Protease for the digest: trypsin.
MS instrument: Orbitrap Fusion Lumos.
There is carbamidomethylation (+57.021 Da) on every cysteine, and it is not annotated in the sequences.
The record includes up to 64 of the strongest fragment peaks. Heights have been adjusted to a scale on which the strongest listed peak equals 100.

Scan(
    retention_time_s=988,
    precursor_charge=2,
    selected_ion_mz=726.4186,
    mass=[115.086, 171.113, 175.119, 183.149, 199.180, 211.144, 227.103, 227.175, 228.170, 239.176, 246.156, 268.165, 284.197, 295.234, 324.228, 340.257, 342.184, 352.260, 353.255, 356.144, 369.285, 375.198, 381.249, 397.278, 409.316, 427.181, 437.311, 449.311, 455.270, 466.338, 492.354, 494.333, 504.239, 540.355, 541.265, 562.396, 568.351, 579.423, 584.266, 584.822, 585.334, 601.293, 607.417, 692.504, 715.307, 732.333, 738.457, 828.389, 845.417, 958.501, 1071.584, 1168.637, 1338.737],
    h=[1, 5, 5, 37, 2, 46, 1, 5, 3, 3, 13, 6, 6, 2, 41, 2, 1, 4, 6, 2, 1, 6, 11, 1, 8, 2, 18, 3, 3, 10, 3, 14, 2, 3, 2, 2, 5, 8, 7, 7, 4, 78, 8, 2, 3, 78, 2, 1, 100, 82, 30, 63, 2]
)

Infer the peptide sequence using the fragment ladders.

Converting the precursor at m/z 726.4186 (2+) to neutral mass gives 1450.823 Da.

Starting from water plus a proton (19.018), the y series reads from the C-terminus:
y1 175.119: +156.101 = R
y2 246.156: +71.037 = A
y3 375.198: +129.042 = E
y4 504.239: +129.041 = E
y5 601.293: +97.054 = P
y6 732.333: +131.040 = M
y7 845.417: +113.084 = L/I
y8 958.501: +113.084 = L/I
y9 1071.584: +113.083 = L/I
y10 1168.637: +97.053 = P
y12 1338.737: +170.100 = tentatively A + V, or G + L/I, order unknown
Last y ion to MH+: 113.09 = L/I

b series | from N-terminus | start H+ (1.007):
b2 171.113: +170.106 = tentatively A + V, or G + L/I, order unknown
b3 284.197: +113.084 = L/I
b4 381.249: +97.052 = P
b5 494.333: +113.084 = L/I
b6 607.417: +113.084 = L/I

Joining the ladders at b 171.113 and y 1338.737: 57.01 = G

The peptide that matches is LGLPLLLMPEEAR, with a calculated mass of 1450.822 Da. The masses do not tell L from I, so that choice is not read from the ladders.

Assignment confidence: 99%
Fragment assignments: b2 at 171.113 | y1 at 175.119 | int. LP-CO at 183.149 | int. LL-CO at 199.180 | int. LP at 211.144 | int. PE at 227.103 | int. LL at 227.175 | y2 at 246.156 | int. GLP at 268.165 | b3 at 284.197 | int. LPL at 324.228 | int. LLL at 340.257 | int. LMP at 342.184 | a4 at 353.255 | int. PEE at 356.144 | y3 at 375.198 | b4 at 381.249 | int. PEEA at 427.181 | int. LPLL at 437.311 | int. LLMP at 455.270 | a5 at 466.338 | b5 at 494.333 | y4 at 504.239 | int. PLLLM at 568.351 | a6 at 579.423 | y5-NH3 at 584.266 | y10++ at 584.822 | y5 at 601.293 | b6 at 607.417 | y6-NH3 at 715.307 | y6 at 732.333 | y7-NH3 at 828.389 | y7 at 845.417 | y8 at 958.501 | y9 at 1071.584 | y10 at 1168.637 | y12 at 1338.737